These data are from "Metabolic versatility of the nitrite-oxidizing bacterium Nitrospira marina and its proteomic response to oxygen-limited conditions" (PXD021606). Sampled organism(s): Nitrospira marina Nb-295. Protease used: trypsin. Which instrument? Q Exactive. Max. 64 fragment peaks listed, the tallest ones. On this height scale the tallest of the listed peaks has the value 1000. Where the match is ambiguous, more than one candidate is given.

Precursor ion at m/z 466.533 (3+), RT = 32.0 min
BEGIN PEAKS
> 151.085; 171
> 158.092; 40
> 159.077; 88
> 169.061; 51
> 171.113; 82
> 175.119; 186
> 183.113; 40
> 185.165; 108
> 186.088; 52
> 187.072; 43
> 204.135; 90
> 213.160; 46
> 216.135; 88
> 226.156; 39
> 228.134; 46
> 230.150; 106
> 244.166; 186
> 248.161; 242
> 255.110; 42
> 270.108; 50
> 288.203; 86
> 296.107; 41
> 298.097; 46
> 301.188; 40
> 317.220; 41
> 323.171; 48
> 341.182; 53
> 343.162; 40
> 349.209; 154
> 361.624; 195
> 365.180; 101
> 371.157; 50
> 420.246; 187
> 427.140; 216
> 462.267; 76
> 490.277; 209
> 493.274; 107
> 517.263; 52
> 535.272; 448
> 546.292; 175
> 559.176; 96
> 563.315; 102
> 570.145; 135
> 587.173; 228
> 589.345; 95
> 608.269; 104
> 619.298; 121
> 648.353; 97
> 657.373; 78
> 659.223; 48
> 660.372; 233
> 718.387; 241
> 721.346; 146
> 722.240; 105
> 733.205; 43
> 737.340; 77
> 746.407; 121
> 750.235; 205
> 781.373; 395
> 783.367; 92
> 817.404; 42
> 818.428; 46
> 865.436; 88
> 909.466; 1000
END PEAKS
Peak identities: -
Best match: unknown
Neutral mass: 1396.577 Da